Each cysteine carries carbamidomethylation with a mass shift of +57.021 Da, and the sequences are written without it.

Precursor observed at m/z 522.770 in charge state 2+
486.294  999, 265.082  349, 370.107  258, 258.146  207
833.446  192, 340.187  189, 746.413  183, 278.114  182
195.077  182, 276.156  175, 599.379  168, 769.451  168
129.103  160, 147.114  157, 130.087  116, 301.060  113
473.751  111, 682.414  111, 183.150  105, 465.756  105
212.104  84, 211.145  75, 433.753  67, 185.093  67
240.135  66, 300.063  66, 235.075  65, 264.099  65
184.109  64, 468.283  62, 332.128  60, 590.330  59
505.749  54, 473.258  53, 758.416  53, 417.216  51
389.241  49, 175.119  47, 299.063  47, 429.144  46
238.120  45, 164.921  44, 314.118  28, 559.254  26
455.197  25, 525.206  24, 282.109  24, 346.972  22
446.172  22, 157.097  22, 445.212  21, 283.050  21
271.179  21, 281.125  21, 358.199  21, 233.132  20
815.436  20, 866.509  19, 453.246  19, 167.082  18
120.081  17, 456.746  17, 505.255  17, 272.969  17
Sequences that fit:
1) NPSM[Oxidation]IPIEK, probability 0.90
Intensity explained: 68% | Backbone bonds with an ion: 8 of 8 | Taxon: Homo sapiens
Marked peaks: 147.114 is y1 | 276.156 is y2 | 389.241 is y3 | 486.294 is y4 | 599.379 is y5 | 746.413 is y6 | 833.446 is y7 | 465.756 is y8²⁺ | 212.104 is b2 | 446.172 is b4 | 559.254 is b5 | 129.103 is y1-H2O | 130.087 is y1-NH3 | 258.146 is y2-H2O | 468.283 is y4-H2O | 682.414 is y6-CH4SO | 769.451 is y7-CH4SO | 815.436 is y7-H2O | 433.753 is y8-CH4SO²⁺ | 456.746 is y8-H2O²⁺ | 195.077 is b2-NH3 | 281.125 is b3-H2O | 282.109 is b3-NH3 | 429.144 is b4-NH3 | 184.109 is a2 | 157.097 is internal-PS-CO | 167.082 is internal-PS-H2O | 183.150 is internal-IP-CO | 185.093 is internal-PS | 211.145 is internal-IP | 235.075 is internal-SM[Oxidation] | 314.118 is internal-PSM[Oxidation]-H2O | 332.128 is internal-PSM[Oxidation] | 340.187 is internal-PIE | 445.212 is internal-PSM[Oxidation]I

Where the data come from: Sample from Homo sapiens. The enzyme used for digestion was trypsin. The spectra were recorded with HCD fragmentation.